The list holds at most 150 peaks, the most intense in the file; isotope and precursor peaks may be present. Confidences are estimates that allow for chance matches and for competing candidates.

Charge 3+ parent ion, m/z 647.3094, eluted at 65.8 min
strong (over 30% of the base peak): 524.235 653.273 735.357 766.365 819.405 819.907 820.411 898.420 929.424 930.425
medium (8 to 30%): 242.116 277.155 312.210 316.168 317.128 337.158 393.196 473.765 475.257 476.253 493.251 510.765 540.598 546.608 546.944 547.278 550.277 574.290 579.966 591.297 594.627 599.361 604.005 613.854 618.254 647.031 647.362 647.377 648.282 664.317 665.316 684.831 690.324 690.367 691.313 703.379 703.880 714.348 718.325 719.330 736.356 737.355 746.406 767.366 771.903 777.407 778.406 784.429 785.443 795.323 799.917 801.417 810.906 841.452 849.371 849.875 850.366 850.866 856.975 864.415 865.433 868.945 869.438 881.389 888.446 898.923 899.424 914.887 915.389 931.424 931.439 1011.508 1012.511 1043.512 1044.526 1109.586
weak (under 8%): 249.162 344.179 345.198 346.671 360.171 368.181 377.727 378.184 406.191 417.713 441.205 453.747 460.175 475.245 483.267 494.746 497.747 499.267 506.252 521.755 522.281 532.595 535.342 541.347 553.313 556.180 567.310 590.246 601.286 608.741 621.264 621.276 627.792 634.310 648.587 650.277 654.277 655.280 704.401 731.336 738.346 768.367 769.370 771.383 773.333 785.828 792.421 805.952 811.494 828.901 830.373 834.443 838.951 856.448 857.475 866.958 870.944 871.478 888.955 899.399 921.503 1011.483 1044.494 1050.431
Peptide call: AHGNLGNAYLYLEDFDK, 99%
Modified residues: none; Calculated mass: 1938.9112 Da; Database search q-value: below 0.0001; Measured neutral mass: 1938.906 Da; Residues the ladder does not order: A1-L5, D14-K17
Assigned peaks: 368.181 [b8 2+], 441.205 [b9-NH3 2+], 475.245 [b5-H2O], 493.251 [b5], 497.747 [b10-NH3 2+], 506.252 [b10 2+], 521.755 [y8 2+], 522.281 [a6], 524.235 [y4], 550.277 [b6], 653.273 [y5], 654.277 [y5 isotope], 655.280 [y5 2nd isotope], 664.317 [b7], 665.316 [b7 isotope], 718.325 [b8-NH3], 719.330 [b8-NH3 isotope], 735.357 [b8], 736.356 [b8 isotope], 766.365 [y6], 767.366 [y6 isotope], 768.367 [y6 2nd isotope], 828.901 [y14-H2O 2+], 881.389 [b9-NH3], 898.420 [b9], 899.424 [b9 isotope], 929.424 [y7], 930.425 [y7 isotope], 931.424 [y7 2nd isotope], 1011.508 [b10], 1012.511 [b10 isotope]

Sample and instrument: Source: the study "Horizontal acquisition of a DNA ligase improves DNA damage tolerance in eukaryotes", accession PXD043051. Species of origin: Adineta vaga. Recorded for this sample: material: whole animal soluble protein extract. The digestion used trypsin. Which instrument? timsTOF Pro.